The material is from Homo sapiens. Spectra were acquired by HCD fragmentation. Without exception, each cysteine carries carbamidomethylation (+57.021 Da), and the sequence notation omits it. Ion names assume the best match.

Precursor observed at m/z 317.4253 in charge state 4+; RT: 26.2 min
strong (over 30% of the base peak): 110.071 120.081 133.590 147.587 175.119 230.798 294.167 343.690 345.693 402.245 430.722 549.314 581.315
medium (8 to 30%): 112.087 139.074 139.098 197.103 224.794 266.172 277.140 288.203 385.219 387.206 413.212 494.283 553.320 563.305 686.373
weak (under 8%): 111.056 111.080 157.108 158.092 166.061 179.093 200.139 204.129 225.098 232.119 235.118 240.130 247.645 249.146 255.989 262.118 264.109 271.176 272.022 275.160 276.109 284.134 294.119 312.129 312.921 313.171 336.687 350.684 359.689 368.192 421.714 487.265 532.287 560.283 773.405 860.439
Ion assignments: y1 at 175.119, y2 at 288.203, y3 at 402.245, y4 at 549.314, y4++ at 275.160, y5 at 686.373, y5++ at 343.690, y6 at 773.405, y6++ at 387.206, y7 at 860.439, y7++ at 430.722, y8++ at 487.265, b2 at 294.167, b2++ at 147.587, b3++ at 204.129, b4 at 494.283, b4++ at 247.645, b5 at 581.315, b6++ at 359.689, b6+++ at 240.130, y1-H2O at 157.108, y1-NH3 at 158.092, y2-NH3 at 271.176, y3-NH3 at 385.219, y4-NH3 at 532.287, y7-H2O++ at 421.714, b2-NH3 at 277.140, b2-NH3++ at 139.074, b5-H2O at 563.305, b6-H2O++ at 350.684, a2 at 266.172, a5 at 553.320, prec-H2O++++ at 312.921, prec-NH3++++ at 313.171, int(SH-CO) at 197.103, int(SH) at 225.098, int(FN) at 262.118, int(SSH-H2O) at 294.119, int(SSH) at 312.129, imm(H) at 110.071, imm(R-NH3) at 112.087, imm(F) at 120.081
Proposed peptide: RHLSSHFNLR
Certainty: 99%
Formula: C55H87N21O14
Precursor error: -1.6 ppm
Explained intensity: 78%
Bonds covered: 8 of 9
Protein: Calpain-13 (CAPN13, Q6MZZ7)
Residues: 482-491
Taxon: Homo sapiens
Precursor neutral mass: 1265.672 Da
Residues the ladder does not order: R1-H2